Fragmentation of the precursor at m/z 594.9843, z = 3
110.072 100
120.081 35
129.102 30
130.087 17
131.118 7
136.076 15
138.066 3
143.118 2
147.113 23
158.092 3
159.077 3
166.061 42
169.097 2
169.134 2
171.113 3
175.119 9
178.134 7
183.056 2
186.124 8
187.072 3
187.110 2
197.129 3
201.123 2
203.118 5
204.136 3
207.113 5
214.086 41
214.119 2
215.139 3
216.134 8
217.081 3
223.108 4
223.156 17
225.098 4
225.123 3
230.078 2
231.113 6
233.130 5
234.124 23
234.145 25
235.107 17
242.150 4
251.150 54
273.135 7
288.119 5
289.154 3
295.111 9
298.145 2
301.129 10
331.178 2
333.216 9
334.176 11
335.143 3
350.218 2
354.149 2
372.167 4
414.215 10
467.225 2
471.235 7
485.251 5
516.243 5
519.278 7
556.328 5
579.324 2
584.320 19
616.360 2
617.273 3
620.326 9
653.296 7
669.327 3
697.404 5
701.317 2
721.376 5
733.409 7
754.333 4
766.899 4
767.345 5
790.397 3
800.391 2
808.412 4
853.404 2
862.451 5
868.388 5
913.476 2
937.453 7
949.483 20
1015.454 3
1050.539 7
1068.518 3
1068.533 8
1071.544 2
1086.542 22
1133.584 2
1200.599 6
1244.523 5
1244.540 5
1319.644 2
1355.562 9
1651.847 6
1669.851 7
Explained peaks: y_1 +K at 147.113, y_2 +S at 234.145, y_3 +V at 333.216, y_5 +GE at 519.278, y_6 +T at 620.326, y_7 +L at 733.409, y_8 +E at 862.451, y_9 +S at 949.483, y_10 +H at 1086.542, y_14^2+ at 766.899, y_15 +H at 1669.851, b_2 +IH at 251.150, b_3 +Y at 414.215, b_4 +A at 485.251, b_5 +V at 584.320, b_6 +L at 697.404, b_9 +HSE at 1050.539, y_1-18 at 129.102, y_1-17 at 130.087, y_2-18 at 216.134, y_10-18 at 1068.533, y_15-18 at 1651.847, b_4-18^2+ at 234.124, a_2 at 223.156, a_5 at 556.328, internal AV-28 at 143.118, internal TG at 159.077, internal VS-18 at 169.097, internal AV at 171.113, internal GE at 187.072, internal VS at 187.110, internal LT-18 at 197.129, internal YA-28 at 207.113, internal LT at 215.139, internal SE at 217.081, internal HS at 225.098, internal YA at 235.107, internal HY-28 at 273.135, internal TGE at 288.119, internal HY at 301.129, internal YAV at 334.176, internal VLH at 350.218, internal HYA at 372.167, internal LHSE at 467.225, internal HYAV at 471.235, imm(H) at 110.072, imm(Y) at 136.076
Best candidate: IHYAVLHSELTGEVSK (prob. 0.99)
Modifications: none | Chemical formula: C80H127N21O25 | Monoisotopic mass: 1781.9312 Da | Matched intensity: 64% | Backbone bonds with an ion: 14 of 15 | Measured neutral mass: 1781.931 Da | Stretches of unproven order: G12-E13

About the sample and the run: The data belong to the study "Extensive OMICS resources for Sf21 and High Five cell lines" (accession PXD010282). The study covers Spodoptera frugiperda and Trichoplusia ni. The sample: strain: Sf21; material: cells; extract: tryptic peptides, high pH reversed-phase prefractionated; method: MaxQuant Andromeda peak list, HCD FTMS. The peptides come from proteins digested with trypsin. The peak lists were processed by MaxQuant, which moves fragments of known charge to their 1+ m/z.